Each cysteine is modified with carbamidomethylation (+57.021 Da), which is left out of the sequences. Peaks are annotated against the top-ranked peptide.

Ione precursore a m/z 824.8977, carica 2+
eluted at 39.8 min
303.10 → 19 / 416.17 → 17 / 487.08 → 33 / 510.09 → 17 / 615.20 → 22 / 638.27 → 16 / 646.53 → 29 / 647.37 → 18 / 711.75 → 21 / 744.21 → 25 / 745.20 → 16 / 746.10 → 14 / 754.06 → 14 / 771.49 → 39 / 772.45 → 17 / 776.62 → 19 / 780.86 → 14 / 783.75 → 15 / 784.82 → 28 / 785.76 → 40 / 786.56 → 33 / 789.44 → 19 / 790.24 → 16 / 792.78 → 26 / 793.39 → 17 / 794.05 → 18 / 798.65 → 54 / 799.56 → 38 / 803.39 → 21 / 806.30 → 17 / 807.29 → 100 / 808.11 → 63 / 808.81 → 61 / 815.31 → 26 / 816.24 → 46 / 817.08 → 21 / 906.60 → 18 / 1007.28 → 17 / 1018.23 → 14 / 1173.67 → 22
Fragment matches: 303.10 y2 +QR, 416.17 y3 +L, 487.08 y4 +A, 615.20 y5 +Q, 744.21 y6 +E, 815.31 y7 +A, 711.75 y12^2, 745.20 y6 iso1
Assignment: ILEEM[+15.9949]DSAEQALQR [secure, 99%]
Elemental formula: C67H113N19O27S; Monoisotopic mass: 1647.7774 Da; Error: +2.1 ppm; Bonds covered: 7 of 13; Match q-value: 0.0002; Precursor neutral mass: 1647.781 Da

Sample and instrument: Digest: trypsin. The technique used to fragment the peptides was CID. Fragment m/z values are accurate only to about 0.5.